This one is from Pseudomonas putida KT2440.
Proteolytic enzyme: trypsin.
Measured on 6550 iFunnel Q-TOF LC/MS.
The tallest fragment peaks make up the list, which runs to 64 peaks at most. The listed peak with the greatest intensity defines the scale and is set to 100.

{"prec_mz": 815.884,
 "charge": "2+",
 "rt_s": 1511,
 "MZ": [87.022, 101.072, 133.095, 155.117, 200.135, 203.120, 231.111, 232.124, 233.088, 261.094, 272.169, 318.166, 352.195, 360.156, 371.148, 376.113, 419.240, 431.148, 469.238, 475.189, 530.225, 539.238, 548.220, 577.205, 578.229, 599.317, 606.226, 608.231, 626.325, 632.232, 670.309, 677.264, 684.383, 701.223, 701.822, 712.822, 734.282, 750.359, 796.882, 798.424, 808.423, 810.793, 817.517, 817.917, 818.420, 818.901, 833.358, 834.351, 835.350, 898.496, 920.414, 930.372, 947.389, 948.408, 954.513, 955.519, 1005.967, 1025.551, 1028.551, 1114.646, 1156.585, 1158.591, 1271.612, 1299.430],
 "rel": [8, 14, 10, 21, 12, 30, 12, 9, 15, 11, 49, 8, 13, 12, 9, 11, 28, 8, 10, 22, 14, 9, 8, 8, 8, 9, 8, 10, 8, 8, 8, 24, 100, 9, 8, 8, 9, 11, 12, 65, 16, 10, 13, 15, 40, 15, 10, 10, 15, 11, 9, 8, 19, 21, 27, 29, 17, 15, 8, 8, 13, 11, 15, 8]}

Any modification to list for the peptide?
No, none.

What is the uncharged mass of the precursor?
M = (m/z − 1.00728) × 2 = 1629.753 Da.

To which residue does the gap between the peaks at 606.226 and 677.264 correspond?
Peak-to-peak difference 71.038; matches alanine (A), residue mass 71.037.

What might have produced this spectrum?
VMEDMAGVNPPAFPR
Conf.: 99%

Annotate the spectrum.
203.12 = a2; 272.17 = y2; 360.16 = b3; 419.24 = y3; 475.19 = b4; 578.23 = a5; 606.23 = b5; 677.26 = b6; 684.38 = y6; 734.28 = b7; 798.42 = y7; 833.36 = b8; 930.37 = b9-NH3; 947.39 = b9; 954.51 = y9; 955.52 = y9 isotope; 1025.55 = y10; 1156.59 = y11; 1271.61 = y12

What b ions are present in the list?
b3, b4, b5, b6, b7, b8 and b9.

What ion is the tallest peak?
m/z 684.383 is identified as y6, representing the last 6 residues (PPAFPR), charge 1+.

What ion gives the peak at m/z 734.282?
It is b7 at m/z 734.282: the first 7 residues (VMEDMAG), charge 1+.

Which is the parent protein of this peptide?
Glyceraldehyde-3-phosphate dehydrogenase (gapB, Q88KZ0), residues 473 to 487.